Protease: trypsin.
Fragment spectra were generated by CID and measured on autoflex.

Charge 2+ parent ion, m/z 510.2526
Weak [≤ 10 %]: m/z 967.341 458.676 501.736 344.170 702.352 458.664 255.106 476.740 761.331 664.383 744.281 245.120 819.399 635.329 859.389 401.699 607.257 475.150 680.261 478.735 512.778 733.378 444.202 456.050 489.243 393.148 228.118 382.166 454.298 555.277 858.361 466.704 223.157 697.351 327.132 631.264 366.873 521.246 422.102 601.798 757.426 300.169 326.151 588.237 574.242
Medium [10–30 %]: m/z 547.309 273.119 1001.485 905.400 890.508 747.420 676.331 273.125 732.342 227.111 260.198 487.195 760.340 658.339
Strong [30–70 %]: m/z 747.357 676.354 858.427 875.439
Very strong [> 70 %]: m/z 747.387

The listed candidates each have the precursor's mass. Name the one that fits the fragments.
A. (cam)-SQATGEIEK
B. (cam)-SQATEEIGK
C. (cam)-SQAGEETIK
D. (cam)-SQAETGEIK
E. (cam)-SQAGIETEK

D, sequence (cam)-SQAETGEIK.

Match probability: 85%
Fragment annotation: 747.39 = y7+ | 676.35 = y6+ | 858.43 = y8-NH3+ | 875.44 = y8+ | 547.31 = y5+ | 273.12 = b2+ | 260.20 = y2+ | 658.34 = y6-H2O+ | 501.74 = parent-NH3++ | 255.11 = b2-H2O+ | 245.12 = a2+ | 327.13 = b3-NH3+ | 631.26 = b6+ | 326.15 = b3-H2O+ | 574.24 = b5+